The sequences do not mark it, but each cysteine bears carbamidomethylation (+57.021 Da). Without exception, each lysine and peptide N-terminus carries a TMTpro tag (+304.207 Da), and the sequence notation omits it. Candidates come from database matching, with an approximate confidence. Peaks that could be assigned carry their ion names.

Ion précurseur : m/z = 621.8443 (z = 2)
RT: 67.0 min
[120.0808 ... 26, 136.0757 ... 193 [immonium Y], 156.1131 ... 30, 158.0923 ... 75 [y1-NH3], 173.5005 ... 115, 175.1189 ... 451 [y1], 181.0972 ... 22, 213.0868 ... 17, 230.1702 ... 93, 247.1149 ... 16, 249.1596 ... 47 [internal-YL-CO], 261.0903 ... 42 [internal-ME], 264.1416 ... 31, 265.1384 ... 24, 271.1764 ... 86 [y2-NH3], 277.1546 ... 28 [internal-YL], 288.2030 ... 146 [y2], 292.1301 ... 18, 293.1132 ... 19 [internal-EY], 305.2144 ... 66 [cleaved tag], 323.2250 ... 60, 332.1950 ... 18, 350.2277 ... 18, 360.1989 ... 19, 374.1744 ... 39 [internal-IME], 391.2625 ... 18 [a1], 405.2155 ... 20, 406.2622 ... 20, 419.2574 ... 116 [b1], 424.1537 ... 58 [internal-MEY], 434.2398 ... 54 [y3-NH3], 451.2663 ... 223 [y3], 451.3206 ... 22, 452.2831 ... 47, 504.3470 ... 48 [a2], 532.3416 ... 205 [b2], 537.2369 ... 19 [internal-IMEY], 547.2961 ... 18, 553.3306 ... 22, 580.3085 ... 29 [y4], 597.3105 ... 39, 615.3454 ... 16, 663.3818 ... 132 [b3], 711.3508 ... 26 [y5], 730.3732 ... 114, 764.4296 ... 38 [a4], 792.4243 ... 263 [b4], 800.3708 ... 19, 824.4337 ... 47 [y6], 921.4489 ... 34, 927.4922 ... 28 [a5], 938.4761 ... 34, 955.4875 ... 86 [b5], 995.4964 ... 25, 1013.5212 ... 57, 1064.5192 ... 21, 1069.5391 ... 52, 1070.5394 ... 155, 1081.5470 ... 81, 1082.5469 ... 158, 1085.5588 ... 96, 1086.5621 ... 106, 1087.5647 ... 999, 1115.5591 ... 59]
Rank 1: NIMEYLR
ID confidence: high, 99%
Chemical formula: C49[13C]7H92N12[15N]2O15S
From protein: Fibrinogen alpha chain (Fga, P06399)
Position in protein: 109-115
Observed mass: 1241.674 Da
Residues the ladder does not order: none

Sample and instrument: Species of origin: Rattus norvegicus. Conditions of this sample: material: whole brain. Proteolysis was carried out with trypsin. Data were collected with HCD fragmentation on Orbitrap Fusion.